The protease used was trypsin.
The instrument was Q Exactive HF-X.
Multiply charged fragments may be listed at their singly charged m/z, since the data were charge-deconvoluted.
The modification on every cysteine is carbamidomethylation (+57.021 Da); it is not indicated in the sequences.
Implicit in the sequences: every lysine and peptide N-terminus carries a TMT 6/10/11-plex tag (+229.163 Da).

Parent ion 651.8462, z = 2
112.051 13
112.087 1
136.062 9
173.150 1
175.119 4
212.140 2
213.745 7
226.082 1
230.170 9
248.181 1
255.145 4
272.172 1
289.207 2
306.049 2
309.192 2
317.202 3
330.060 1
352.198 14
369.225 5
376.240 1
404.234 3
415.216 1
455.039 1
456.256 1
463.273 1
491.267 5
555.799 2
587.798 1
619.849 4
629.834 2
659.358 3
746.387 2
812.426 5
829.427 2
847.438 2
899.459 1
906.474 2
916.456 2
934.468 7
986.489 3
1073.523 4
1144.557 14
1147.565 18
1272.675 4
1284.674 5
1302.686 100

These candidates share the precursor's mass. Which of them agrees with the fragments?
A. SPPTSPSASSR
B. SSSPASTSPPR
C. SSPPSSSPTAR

Answer: B

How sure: secure, 99%
Fragment ions:
| m/z | ion |
|---|---|
| 175.12 | y1 |
| 272.17 | y2 |
| 369.23 | y3 |
| 456.26 | y4 |
| 812.43 | y8 |
| 899.46 | y9 |
| 986.49 | y10 |
| 317.20 | b1 |
| 404.23 | b2 |
| 491.27 | b3 |
| 659.36 | b5 |
| 746.39 | b6 |
| 847.44 | b7 |
| 934.47 | b8 |
| 255.15 | y2-NH3 |
| 352.20 | y3-NH3 |
| 829.43 | b7-H2O |
| 916.46 | b8-H2O |
| 289.21 | a1 |
| 376.24 | a2 |
| 463.27 | a3 |
| 906.47 | a8 |
| 1302.69 | p |
| 112.09 | immonium R-NH3 |
| 230.17 | intact tag |